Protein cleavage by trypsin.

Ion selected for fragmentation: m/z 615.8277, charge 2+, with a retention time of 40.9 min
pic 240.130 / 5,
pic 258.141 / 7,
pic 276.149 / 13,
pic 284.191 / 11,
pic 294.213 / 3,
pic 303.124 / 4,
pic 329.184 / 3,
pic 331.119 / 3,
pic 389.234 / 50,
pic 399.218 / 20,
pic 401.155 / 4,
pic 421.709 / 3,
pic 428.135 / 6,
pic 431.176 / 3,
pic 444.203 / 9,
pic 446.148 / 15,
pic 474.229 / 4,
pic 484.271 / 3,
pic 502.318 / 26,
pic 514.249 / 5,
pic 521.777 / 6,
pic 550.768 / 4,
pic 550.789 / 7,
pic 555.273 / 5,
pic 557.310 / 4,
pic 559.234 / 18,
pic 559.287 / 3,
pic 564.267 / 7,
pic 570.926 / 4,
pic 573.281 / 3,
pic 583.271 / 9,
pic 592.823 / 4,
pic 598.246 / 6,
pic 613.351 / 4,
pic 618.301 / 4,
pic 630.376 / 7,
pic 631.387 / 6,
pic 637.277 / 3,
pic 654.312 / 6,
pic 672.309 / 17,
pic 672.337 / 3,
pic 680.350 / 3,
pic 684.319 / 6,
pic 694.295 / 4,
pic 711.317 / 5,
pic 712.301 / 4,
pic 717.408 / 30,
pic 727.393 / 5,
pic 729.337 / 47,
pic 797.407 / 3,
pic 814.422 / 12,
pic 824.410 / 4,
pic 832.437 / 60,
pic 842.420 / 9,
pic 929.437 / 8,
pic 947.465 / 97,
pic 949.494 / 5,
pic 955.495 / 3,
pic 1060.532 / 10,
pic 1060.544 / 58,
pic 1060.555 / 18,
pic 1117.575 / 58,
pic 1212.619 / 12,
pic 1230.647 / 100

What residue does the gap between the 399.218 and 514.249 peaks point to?
The match is aspartate (D): gap 115.031, residue mass 115.027.

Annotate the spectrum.
258.141 y2-H2O | 276.149 y2 | 284.191 b3 | 389.234 y3 | 399.218 b4 | 431.176 internal LDDS | 444.203 internal DSQI | 446.148 internal DDSQ | 474.229 y8(2+) | 484.271 internal QIIE | 502.318 y4 | 514.249 b5 | 521.777 y9-H2O(2+) | 550.768 y10-NH3(2+) | 559.287 y10(2+) | 583.271 b6-H2O | 613.351 y5-NH3 | 630.376 y5 | 711.317 b7-H2O | 712.301 b7-NH3 | 717.408 y6 | 729.337 b7 | 814.422 y7-H2O | 824.410 b8-H2O | 832.437 y7 | 842.420 b8 | 929.437 y8-H2O | 947.465 y8 | 955.495 b9 | 1060.555 y9 | 1117.575 y10 | 1230.647 precursor

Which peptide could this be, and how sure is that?
1. LGLDDSQIIEK	confident, 99%

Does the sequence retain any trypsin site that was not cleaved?
Missed cleavages: none.

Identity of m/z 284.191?
The signal at m/z 284.191 corresponds to b3, namely the first 3 residues (LGL), charge 1+.

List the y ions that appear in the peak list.
y2, y3, y4, y5, y6, y7, y8, y9 and y10.

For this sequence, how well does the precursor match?
Theory gives m/z 615.8324; the error is then -7.7 ppm.